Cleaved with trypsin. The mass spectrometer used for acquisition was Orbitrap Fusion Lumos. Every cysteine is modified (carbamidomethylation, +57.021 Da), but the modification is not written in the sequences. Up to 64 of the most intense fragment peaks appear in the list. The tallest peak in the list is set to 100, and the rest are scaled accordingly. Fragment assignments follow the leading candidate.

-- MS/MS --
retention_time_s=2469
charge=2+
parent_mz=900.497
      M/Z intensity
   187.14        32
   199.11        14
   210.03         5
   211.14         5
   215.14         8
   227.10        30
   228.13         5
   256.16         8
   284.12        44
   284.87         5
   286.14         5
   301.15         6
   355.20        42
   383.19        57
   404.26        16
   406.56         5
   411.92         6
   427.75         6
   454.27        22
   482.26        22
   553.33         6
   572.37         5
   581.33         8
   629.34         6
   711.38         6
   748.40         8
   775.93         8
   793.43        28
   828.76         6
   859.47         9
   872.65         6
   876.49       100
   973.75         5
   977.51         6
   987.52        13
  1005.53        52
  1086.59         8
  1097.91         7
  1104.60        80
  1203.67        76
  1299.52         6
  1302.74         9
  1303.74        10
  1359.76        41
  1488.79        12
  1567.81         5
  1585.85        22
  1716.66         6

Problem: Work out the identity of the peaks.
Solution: 404.26 y3, 876.49 y7, 1005.53 y8, 1104.60 y9, 1203.67 y10, 1302.74 y11, 1359.76 y12, 1488.79 y13, 1585.85 y14, 793.43 y14 2+, 215.14 b2, 859.47 y7-NH3, 987.52 y8-H2O, 1086.59 y9-H2O, 187.14 a2, 199.11 internal PE-CO, 211.14 internal LP, 227.10 internal PE, 256.16 internal GVV, 284.12 internal PEG, 286.14 internal EGV, 383.19 internal PEGV, 482.26 internal PEGVV, 581.33 internal PEGVVV, 629.34 internal PFLDR, 1303.74 y11 13C

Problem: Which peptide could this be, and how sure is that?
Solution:
1) TLPEGVVVEPFLDRTK - 0.99

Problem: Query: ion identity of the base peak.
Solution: mz=876.49; ion=y7; description=the last 7 residues (PFLDRTK), charge 1+

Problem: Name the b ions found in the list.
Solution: b2.

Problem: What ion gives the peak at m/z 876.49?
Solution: Ion: y7. m/z: 876.49. Corresponds to the last 7 residues (PFLDRTK), charge 1+.

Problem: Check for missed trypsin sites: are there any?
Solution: 1, after R14.